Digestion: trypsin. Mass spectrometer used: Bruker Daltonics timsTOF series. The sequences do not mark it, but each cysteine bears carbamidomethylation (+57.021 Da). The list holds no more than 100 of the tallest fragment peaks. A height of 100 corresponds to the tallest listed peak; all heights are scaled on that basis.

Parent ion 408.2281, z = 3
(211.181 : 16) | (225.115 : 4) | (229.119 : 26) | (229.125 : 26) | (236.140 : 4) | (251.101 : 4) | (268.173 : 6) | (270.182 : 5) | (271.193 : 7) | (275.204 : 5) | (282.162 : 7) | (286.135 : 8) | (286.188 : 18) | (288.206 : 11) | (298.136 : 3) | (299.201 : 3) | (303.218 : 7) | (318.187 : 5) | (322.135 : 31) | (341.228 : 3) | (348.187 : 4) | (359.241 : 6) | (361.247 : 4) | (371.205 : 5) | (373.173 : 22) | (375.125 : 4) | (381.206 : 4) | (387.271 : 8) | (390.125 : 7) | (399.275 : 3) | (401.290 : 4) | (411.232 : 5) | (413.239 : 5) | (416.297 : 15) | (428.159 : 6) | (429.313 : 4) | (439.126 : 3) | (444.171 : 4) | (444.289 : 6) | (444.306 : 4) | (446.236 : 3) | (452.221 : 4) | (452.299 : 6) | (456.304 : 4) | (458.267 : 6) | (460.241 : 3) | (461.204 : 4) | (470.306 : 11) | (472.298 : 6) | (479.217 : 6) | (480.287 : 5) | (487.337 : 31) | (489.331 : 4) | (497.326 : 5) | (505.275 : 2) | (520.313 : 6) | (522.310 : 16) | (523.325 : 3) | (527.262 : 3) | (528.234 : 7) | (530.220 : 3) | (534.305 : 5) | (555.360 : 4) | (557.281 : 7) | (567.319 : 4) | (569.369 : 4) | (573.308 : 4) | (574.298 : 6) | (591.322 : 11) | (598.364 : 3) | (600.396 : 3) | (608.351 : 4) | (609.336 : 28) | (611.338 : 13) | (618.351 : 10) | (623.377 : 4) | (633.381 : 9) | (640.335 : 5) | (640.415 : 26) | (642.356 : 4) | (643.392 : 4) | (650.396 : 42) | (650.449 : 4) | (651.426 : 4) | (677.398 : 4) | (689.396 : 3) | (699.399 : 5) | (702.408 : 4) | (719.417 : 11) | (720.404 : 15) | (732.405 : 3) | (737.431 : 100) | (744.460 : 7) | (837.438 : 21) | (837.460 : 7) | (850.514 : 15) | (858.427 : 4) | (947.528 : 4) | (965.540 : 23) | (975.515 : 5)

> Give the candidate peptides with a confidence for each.
SGLDISYALRK
Probability: 0.99

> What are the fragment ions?
| m/z | ion |
|---|---|
| 303.218 | y2 |
| 416.297 | y3 |
| 487.337 | y4 |
| 650.396 | y5 |
| 737.431 | y6 |
| 850.514 | y7 |
| 965.540 | y8 |
| 373.173 | b4 |
| 286.188 | y2-NH3 |
| 399.275 | y3-NH3 |
| 470.306 | y4-NH3 |
| 633.381 | y5-NH3 |
| 719.417 | y6-H2O |
| 720.404 | y6-NH3 |
| 947.528 | y8-H2O |
| 341.228 | int(ALR) |
| 479.217 | int(DISY) |